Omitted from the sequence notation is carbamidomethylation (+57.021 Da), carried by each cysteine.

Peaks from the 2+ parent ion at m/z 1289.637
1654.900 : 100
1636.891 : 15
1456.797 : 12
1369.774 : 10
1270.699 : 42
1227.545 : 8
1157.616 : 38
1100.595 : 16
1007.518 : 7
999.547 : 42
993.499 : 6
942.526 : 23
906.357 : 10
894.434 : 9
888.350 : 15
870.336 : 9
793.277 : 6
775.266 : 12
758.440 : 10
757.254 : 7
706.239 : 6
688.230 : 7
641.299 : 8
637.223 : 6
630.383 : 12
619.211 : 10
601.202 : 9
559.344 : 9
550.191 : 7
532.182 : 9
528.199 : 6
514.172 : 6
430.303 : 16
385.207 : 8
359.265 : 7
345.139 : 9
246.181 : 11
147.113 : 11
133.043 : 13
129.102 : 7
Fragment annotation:
mz,ion
147.11,y1 +K
246.18,y2 +V
359.27,y3 +L
430.30,y4 +A
559.34,y5 +E
630.38,y6 +A
758.44,y8 +GA
942.53,y10 +PS
999.55,y11 +G
1100.60,y12 +T
1157.62,y13 +G
1270.70,y14 +L
1369.77,y15 +V
1456.80,y16 +S
1654.90,y18 +PT
550.19,b6
637.22,b7 +S
129.10,y1-H2O
1636.89,y18-H2O
532.18,b6-H2O
619.21,b7-H2O
706.24,b8-H2O
793.28,b9-H2O
906.36,b10-H2O
385.21,int. SSLP
133.04,immonium C(cam)
Proposed peptide: SSCTGGSSSLPTSVLGTGPSGAAEALVK (prob. 99%)
PTMs: only the fixed ones; Elemental formula: C106H180N30O42S; Explained intensity: 79%; Bond coverage: 17 of 27; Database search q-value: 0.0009

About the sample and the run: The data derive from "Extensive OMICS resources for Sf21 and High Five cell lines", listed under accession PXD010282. The study's record names Spodoptera frugiperda and Trichoplusia ni. Sample conditions: strain: Sf21; material: cells; extract: tryptic peptides, high pH reversed-phase prefractionated; method: MaxQuant Andromeda peak list, HCD FTMS. The sample was digested using trypsin. Charge deconvolution was applied to those fragments whose charge was readable.